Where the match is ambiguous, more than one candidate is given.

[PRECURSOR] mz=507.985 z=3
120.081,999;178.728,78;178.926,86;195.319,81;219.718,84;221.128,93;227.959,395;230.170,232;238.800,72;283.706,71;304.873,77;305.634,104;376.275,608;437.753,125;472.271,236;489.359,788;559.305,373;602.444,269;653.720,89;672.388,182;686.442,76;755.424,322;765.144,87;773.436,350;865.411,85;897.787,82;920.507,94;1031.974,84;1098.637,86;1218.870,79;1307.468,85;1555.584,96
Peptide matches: {"(+229.16)-NQSLTFLIK(+229.16)": "confident, 99%"}
Molecular formula: C65[13C]8H122N14[15N]2O18
Calculated monoisotopic mass: 1520.9332 Da
Share of listed intensity explained: 68%
Organism: Drosophila melanogaster
Stretches of unproven order: N1-Q2
Peak annotations: {"y1": 376.275, "y2": 489.359, "y3": 602.444, "b2": 472.271, "b3": 559.305, "b4": 672.388, "b5": 773.436, "b6": 920.507, "b5-H2O": 755.424, "F immonium": 120.081, "cleaved tag": 230.170}

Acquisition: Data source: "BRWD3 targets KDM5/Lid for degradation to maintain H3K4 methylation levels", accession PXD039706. Biological source: Drosophila melanogaster. Experimental condition: material: embryos; time: 18-24 h after egg laying; extract: anti-HA immunoprecipitation; mixed conditions: BRWD3-HA IP and Oregon-R control IP, 3 replicates each. The proteins had been digested by trypsin. Spectra from Orbitrap Fusion, fragmentation method HCD.